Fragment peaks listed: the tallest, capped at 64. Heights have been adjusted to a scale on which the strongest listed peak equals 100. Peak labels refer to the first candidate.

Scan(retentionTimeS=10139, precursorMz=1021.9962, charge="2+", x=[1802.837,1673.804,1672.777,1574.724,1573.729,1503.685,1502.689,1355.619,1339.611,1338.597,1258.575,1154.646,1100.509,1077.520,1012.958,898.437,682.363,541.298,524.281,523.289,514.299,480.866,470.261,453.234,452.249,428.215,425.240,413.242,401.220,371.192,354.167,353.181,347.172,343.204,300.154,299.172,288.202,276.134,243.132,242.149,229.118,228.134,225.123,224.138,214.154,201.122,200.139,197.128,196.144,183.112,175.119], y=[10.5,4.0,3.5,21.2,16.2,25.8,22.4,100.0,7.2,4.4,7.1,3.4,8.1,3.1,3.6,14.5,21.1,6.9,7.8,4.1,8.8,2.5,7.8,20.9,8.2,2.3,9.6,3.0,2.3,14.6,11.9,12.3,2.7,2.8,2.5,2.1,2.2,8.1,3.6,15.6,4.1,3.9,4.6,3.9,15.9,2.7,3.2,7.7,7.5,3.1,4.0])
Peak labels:
y1	175.119
y5	682.363
y7	898.437
y9	1100.509
y11	1258.575
y12	1355.619
y13	1502.689
y14	1573.729
y15	1672.777
b2	242.149
b3	371.192
b4	470.261
b5	541.298
y12-17	1338.597
b2-18	224.138
b2-17	225.123
b3-18	353.181
b3-17	354.167
b4-18	452.249
b4-17	453.234
b5-18	523.289
a2	214.154
int. EV-28	201.122
int. EV	229.118
int. IE	243.132
int. EVA	300.154
int. IEVA	413.242
y12-17 iso1	1339.611
y13 iso1	1503.685
y14 iso1	1574.724
Best hit: QIEVAFPSASDTDFNFVR, 0.99
Elemental formula: C92H135N23O30 | Precursor error: +1.6 ppm | Share of listed intensity explained: 80% | Bonds covered: 10 of 17 | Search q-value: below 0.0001 | Taxon: Pseudomonas aeruginosa

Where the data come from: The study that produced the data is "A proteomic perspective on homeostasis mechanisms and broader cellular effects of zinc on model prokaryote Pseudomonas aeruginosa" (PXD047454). Derived from Pseudomonas aeruginosa PAO1. Experimental condition: material: cells; medium: M9 minimal medium; time: 16 h (mid-log phase). Protein cleavage by trypsin. The instrument in this experiment was Q Exactive.